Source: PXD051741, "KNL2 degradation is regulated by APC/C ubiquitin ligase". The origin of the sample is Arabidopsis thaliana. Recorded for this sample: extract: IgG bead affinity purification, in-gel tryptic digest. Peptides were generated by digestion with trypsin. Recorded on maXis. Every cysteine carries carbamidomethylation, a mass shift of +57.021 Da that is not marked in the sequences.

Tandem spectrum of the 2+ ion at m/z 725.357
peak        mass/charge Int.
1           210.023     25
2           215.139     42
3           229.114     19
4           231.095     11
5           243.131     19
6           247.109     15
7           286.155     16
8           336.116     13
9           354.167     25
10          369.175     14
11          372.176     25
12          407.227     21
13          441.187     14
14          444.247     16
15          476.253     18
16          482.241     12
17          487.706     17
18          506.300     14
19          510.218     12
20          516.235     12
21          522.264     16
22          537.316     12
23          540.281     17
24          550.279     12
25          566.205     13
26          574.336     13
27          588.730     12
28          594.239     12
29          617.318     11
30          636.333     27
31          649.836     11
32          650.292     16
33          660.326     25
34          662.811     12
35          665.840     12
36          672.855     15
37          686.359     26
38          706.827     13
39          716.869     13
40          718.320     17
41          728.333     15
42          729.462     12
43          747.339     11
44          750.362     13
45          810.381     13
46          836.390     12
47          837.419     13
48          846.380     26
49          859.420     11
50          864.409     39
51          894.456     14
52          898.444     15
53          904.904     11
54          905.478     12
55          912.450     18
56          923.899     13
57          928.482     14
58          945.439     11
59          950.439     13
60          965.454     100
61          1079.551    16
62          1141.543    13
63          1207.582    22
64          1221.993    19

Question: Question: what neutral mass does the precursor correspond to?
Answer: 1448.699 Da, from (m/z − 1.00728) × 2.

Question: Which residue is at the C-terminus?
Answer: Lysine (K)

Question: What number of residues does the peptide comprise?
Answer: Residue count: 12.

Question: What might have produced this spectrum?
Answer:
#1 ELELTNVEDYPK 99%

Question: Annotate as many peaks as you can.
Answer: 215.139: a2, 243.131: b2, 354.167: b3-H2O, 372.176: b3, 407.227: y3, 750.362: y6, 864.409: y7, 965.454: y8, 1207.582: y10

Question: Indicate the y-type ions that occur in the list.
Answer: y3, y6, y7, y8 and y10.

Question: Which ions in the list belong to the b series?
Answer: b2 and b3.